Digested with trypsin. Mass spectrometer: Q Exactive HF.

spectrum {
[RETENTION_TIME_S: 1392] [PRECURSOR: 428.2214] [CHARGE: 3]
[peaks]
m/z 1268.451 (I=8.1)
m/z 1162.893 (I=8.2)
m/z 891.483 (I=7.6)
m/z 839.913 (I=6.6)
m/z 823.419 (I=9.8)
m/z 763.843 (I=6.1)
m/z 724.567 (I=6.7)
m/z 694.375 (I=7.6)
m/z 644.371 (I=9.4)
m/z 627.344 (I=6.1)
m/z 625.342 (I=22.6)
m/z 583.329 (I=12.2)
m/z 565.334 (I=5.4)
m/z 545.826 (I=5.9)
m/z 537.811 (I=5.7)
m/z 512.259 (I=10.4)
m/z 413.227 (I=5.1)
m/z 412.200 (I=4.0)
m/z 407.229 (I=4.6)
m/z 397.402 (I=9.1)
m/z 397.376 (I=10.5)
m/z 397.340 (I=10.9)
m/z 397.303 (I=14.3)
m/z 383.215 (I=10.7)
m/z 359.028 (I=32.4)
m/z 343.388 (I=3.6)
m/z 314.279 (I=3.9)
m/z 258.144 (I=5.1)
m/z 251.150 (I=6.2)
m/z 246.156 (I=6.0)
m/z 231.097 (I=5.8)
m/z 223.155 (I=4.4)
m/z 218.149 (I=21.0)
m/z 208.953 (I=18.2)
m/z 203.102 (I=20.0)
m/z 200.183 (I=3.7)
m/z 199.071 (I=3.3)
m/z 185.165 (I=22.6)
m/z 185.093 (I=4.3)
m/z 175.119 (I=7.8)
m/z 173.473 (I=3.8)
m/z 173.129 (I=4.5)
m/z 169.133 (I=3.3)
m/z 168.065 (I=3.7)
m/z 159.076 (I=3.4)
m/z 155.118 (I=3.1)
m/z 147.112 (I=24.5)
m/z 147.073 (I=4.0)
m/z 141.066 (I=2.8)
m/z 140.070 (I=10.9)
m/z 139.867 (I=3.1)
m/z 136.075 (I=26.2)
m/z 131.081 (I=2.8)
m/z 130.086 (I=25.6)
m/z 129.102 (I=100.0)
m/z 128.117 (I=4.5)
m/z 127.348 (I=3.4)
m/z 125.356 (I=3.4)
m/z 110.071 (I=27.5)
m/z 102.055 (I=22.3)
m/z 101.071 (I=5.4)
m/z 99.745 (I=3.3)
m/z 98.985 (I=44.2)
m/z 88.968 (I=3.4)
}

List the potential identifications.
#1 TETKEEAYIAK | 0.99

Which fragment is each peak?
102.055 is immonium E; 129.102 is y1-H2O; 130.086 is y1-NH3; 136.075 is immonium Y; 147.112 is y1; 203.102 is a2; 218.149 is y2; 231.097 is b2; 565.334 is y5; 694.375 is y6; 823.419 is y7